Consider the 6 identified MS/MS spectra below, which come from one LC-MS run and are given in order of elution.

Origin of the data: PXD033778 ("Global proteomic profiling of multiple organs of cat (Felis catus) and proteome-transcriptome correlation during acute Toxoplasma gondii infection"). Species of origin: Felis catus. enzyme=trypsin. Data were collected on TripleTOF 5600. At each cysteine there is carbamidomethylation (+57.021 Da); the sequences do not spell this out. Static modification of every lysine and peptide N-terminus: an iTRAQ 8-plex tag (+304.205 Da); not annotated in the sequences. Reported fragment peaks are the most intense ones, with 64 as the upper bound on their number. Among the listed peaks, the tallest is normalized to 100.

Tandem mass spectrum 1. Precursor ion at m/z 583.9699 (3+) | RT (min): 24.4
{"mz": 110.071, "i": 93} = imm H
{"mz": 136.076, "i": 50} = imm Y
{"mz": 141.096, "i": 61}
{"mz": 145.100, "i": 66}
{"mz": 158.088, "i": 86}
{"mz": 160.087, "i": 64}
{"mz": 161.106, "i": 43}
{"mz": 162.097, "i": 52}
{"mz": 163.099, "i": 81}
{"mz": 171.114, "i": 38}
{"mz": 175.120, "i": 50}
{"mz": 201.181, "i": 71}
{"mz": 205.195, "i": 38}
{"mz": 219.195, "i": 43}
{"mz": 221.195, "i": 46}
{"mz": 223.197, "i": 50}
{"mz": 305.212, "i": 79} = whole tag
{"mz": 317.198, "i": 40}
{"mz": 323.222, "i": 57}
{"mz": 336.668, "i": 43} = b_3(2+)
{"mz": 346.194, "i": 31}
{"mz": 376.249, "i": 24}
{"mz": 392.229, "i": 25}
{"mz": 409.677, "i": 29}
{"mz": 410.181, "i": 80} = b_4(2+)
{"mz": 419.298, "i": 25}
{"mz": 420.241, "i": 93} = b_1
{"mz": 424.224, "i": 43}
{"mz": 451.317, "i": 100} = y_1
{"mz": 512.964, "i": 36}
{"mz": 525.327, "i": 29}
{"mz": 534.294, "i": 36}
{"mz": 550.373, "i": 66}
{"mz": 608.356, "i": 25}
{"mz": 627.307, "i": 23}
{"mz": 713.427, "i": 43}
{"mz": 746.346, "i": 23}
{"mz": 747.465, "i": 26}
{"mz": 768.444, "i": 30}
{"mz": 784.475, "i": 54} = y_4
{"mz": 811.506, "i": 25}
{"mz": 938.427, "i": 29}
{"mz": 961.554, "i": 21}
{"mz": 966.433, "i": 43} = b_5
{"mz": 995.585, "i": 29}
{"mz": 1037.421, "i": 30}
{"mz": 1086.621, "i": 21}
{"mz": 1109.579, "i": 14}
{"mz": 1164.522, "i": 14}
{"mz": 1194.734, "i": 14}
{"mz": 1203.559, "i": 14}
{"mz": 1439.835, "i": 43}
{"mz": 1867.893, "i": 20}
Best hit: DHDM(ox)FAYVK
Estimated confidence: 90%
Other candidates: nothing close

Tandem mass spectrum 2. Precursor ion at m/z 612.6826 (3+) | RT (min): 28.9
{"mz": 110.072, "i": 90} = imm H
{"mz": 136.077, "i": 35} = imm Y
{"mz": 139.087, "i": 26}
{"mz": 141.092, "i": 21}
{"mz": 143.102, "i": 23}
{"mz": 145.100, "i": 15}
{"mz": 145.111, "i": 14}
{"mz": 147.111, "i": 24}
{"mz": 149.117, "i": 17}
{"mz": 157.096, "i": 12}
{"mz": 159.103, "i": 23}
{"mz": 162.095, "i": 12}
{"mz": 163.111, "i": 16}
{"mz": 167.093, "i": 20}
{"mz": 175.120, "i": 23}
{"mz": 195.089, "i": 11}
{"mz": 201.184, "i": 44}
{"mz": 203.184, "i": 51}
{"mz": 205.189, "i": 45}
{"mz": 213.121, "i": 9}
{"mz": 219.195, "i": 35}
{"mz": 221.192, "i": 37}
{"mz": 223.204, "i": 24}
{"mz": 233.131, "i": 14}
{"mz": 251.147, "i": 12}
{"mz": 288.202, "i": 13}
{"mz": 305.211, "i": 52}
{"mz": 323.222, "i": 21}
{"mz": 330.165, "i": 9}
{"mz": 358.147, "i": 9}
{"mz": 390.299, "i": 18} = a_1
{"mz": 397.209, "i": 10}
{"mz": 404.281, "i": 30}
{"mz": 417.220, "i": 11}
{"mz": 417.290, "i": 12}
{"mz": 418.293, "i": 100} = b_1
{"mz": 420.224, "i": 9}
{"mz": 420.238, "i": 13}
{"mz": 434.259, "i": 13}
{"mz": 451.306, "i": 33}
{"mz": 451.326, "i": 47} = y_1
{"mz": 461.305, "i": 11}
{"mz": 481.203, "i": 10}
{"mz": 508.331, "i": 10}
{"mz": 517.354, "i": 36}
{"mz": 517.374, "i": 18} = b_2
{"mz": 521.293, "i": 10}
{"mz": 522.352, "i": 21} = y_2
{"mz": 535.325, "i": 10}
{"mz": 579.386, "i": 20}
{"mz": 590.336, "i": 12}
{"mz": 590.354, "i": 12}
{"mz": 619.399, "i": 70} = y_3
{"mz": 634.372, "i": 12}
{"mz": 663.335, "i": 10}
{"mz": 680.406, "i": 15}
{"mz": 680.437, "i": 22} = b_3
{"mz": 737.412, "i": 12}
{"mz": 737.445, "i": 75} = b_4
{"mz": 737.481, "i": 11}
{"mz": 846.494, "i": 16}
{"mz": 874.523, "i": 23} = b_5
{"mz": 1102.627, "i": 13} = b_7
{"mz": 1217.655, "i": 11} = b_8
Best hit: IVYGHLDDPAK
Estimated confidence: 99%
Other candidates: nothing close

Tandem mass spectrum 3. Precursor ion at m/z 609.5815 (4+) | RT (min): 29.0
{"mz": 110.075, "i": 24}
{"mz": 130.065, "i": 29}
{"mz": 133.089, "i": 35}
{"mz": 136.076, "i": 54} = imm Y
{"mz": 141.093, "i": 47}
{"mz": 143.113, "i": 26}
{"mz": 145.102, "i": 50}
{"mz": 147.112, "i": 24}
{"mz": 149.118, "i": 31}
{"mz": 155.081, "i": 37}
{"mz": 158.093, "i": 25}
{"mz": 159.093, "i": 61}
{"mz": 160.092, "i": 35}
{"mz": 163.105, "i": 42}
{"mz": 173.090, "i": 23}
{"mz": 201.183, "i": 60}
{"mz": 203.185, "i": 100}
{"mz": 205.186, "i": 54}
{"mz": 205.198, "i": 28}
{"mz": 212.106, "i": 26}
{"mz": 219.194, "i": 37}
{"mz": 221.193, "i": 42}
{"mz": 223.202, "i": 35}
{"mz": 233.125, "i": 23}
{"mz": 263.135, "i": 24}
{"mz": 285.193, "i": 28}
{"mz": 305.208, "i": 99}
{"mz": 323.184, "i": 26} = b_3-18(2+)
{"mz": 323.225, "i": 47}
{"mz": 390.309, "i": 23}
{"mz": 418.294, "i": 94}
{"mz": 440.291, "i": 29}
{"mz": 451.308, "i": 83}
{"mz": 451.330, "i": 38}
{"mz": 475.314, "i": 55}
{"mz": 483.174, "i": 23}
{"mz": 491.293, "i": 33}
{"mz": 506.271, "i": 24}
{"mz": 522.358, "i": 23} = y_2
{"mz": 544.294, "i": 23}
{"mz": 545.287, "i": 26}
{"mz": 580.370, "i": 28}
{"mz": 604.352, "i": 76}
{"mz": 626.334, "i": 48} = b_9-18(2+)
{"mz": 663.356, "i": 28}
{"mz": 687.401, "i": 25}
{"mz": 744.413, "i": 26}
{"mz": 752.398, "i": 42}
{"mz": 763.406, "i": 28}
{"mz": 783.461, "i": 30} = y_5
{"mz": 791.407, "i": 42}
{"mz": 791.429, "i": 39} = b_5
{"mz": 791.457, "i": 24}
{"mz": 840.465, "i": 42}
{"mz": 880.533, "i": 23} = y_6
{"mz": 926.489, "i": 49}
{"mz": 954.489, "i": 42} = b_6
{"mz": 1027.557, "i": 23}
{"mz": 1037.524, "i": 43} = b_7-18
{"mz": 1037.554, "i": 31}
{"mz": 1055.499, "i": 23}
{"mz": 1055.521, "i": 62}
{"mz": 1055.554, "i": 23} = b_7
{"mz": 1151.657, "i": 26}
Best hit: RDSGAYTLTATNPGGFAK
Estimated confidence: 90%
Other candidates: nothing close

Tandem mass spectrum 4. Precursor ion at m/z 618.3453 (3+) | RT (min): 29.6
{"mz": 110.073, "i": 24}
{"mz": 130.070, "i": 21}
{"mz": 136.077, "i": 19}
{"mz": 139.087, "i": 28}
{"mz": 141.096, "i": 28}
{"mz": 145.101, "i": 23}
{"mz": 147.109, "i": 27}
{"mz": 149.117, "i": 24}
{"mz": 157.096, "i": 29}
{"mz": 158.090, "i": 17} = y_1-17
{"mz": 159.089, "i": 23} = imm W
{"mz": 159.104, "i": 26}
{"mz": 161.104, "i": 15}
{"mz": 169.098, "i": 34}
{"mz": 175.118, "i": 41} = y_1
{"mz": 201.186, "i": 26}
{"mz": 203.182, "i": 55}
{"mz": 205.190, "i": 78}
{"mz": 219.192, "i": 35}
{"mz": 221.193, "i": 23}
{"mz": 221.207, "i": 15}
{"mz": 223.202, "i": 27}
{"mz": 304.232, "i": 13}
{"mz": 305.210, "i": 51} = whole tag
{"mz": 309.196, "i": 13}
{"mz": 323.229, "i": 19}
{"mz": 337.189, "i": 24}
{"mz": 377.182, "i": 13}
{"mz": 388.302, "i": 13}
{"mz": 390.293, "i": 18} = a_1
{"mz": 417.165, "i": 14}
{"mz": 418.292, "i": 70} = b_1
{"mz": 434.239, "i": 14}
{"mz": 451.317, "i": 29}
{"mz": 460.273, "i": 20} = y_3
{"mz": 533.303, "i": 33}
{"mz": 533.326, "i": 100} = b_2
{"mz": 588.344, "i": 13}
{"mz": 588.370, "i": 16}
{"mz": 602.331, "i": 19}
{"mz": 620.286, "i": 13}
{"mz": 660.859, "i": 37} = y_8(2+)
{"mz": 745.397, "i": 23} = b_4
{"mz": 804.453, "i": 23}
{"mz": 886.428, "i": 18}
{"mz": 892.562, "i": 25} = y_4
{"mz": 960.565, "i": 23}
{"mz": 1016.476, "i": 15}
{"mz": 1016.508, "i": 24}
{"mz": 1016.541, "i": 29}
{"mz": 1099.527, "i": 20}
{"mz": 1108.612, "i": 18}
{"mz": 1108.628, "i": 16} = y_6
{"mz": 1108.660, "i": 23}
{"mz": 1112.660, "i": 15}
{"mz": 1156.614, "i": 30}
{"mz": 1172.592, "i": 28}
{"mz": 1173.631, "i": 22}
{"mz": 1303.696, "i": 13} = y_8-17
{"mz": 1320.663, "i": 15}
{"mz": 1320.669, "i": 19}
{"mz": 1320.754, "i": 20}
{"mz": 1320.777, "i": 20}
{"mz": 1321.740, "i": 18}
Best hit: LDPDTDKWVR
Estimated confidence: 99%
Other candidates: nothing close

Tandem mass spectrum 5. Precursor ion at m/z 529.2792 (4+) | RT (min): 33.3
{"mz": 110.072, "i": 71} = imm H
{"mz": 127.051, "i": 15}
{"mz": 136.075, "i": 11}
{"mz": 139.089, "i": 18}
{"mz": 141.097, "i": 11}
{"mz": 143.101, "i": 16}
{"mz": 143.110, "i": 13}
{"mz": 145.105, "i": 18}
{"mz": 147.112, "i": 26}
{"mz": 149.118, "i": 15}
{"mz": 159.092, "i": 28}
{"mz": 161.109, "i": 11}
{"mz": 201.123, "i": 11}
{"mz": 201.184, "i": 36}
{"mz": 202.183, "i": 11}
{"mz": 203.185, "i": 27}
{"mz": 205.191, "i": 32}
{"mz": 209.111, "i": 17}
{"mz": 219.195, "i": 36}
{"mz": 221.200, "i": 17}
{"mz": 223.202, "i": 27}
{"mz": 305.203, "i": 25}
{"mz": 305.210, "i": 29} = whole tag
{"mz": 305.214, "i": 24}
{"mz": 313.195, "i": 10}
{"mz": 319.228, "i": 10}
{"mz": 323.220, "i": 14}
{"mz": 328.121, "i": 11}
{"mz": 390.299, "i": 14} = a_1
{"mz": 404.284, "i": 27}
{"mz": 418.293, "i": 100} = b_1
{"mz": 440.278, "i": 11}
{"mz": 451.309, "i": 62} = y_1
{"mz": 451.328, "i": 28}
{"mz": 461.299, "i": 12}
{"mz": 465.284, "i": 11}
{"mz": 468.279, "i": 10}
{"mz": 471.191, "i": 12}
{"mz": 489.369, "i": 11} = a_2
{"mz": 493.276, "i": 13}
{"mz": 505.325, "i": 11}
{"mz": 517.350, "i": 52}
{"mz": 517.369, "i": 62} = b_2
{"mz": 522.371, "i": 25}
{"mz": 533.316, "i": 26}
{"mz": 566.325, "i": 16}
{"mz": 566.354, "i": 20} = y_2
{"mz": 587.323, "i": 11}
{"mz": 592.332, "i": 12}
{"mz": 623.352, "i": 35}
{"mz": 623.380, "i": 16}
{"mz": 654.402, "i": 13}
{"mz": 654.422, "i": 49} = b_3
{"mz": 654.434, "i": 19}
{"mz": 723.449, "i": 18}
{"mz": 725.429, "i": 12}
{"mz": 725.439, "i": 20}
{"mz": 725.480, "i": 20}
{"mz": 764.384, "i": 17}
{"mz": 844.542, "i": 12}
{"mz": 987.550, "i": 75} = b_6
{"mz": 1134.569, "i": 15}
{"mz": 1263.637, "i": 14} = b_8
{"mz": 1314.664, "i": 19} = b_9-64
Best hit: IVHAFDM(ox)EDLGDK
Estimated confidence: 99%
Other candidates: nothing close

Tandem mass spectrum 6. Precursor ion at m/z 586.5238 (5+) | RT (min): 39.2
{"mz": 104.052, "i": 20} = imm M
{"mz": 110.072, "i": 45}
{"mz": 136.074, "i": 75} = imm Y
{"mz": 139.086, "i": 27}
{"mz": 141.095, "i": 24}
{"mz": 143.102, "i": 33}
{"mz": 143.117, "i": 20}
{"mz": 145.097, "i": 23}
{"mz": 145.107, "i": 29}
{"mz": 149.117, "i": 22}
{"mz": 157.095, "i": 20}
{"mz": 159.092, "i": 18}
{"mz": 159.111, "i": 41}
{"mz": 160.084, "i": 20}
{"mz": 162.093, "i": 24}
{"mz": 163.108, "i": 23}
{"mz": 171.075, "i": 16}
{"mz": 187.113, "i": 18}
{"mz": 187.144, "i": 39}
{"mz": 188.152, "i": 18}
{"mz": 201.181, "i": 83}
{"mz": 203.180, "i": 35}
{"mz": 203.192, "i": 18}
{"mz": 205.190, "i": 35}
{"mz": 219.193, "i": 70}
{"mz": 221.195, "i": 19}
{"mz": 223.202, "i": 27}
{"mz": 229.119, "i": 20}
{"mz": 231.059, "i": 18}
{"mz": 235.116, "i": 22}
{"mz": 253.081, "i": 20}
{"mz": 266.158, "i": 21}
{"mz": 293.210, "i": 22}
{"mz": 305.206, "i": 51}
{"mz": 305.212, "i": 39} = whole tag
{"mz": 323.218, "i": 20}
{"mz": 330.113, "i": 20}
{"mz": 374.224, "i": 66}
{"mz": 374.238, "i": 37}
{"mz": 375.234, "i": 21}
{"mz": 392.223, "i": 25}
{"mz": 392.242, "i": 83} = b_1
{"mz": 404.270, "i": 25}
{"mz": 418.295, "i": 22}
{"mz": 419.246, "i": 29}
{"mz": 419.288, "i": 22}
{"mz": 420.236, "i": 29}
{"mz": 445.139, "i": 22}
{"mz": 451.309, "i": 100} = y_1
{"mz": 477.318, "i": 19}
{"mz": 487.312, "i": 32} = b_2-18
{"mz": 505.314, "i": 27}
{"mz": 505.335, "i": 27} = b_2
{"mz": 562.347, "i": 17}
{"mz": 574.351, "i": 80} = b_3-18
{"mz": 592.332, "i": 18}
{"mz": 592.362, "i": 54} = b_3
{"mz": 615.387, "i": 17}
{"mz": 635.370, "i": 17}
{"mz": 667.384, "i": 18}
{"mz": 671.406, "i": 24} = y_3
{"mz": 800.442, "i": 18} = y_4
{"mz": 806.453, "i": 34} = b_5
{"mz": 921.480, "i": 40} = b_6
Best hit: SLSVDDMTLSTLKEEGYK
Estimated confidence: 90%
Other candidates: nothing close